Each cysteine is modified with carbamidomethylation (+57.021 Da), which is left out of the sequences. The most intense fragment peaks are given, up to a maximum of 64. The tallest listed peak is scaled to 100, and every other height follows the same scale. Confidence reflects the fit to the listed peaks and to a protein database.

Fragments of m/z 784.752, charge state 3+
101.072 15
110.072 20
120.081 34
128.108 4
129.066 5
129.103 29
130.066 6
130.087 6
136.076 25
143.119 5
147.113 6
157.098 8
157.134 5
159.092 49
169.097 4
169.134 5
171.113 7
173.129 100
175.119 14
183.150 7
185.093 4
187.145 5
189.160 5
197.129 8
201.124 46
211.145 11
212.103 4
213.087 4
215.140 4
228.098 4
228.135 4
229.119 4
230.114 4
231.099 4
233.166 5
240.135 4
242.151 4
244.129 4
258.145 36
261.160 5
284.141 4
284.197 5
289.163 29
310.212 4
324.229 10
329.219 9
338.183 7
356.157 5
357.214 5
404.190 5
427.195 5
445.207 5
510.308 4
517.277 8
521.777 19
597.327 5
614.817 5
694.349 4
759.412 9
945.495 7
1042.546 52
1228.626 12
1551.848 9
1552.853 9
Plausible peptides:
- TVGVSGTQAPLLWPWK[GG]LDNR - 99%
Mods: a diglycine remnant of ubiquitin on K16
Elemental formula: C107H166N30O30
Calculated monoisotopic mass: 2351.2386 Da
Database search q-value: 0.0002
Neutral mass: 2351.234 Da
What each peak is:
101.072 Q immonium
129.103 VG-CO internal
157.098 VG internal
159.092 W immonium
169.097 AP internal
173.129 a2+
175.119 y1+
183.150 PL-CO internal
201.124 b2+
211.145 PL internal
212.103 TQ-H2O internal
229.119 LD internal
230.114 TQ internal
240.135 b3-H2O+
244.129 GVS internal
258.145 b3+
284.141 WP internal
289.163 y2+
324.229 PLL internal
329.219 a4+
357.214 b4+
404.190 y3+
510.308 PLLW internal
517.277 y4+
521.777 y7++
614.817 y8++
759.412 y5+
945.495 y6+
1042.546 y7+
1228.626 y8+
1551.848 y11+
1552.853 y11+ isotope

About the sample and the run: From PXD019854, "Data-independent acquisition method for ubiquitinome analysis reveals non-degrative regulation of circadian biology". Sample organism: Homo sapiens. The sample: strain: U2OS; material: cells; treatment: MG132 (proteasome inhibitor); dose: 10 µM; time: 4 h; medium: DMEM with 10% fetal bovine serum; extract: diGly (K-ε-GG) antibody enrichment; fraction: pool P1. The proteins had been digested by trypsin. Measured on Q Exactive (HCD).